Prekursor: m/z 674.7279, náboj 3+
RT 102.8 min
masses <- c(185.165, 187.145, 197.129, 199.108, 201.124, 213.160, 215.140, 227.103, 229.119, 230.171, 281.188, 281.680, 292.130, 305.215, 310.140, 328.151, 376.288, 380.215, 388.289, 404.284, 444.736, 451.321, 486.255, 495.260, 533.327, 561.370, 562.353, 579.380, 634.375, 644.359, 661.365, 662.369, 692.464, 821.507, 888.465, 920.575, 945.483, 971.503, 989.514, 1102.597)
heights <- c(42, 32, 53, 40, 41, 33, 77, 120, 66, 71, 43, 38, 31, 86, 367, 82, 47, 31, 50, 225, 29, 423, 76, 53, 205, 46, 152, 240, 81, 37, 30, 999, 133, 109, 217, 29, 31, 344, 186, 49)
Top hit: (+304.21)-VEEPETLVELQK(+304.21) [near certain]
Calculated monoisotopic mass: 2021.1542 Da
Backbone bonds with an ion: 10 of 11
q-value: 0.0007
Protein match: ATP synthase mitochondrial F1 complex assembly factor 2 (Atpaf2, A0ABK0LH14)
Observed mass: 2021.162 Da
Peak assignments: 185.165 = int. LV-CO, 187.145 = int. TL-CO, 197.129 = int. TL-H2O, 199.108 = int. EP-CO, 201.124 = int. VE-CO, 213.160 = int. LV, 215.140 = int. TL, 227.103 = int. EP, 229.119 = int. VE, 281.680 = y2-NH3^2+, 305.215 = cleaved tag, 310.140 = int. PET-H2O, 328.151 = int. PET, 376.288 = a1, 404.284 = b1, 451.321 = y1, 533.327 = b2, 561.370 = y2-H2O, 562.353 = y2-NH3, 579.380 = y2, 634.375 = a3, 644.359 = b3-H2O, 662.369 = b3, 692.464 = y3, 821.507 = y4, 888.465 = b5, 920.575 = y5, 971.503 = b6-H2O, 989.514 = b6, 1102.597 = b7

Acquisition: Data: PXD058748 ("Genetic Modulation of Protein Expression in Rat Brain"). organism=Rattus norvegicus. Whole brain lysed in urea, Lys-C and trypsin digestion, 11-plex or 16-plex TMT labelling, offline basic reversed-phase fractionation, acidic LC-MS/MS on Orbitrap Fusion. Recorded for this sample: material: whole brain. Proteins were digested with trypsin. Acquisition details: instrument Orbitrap Fusion, fragmentation HCD.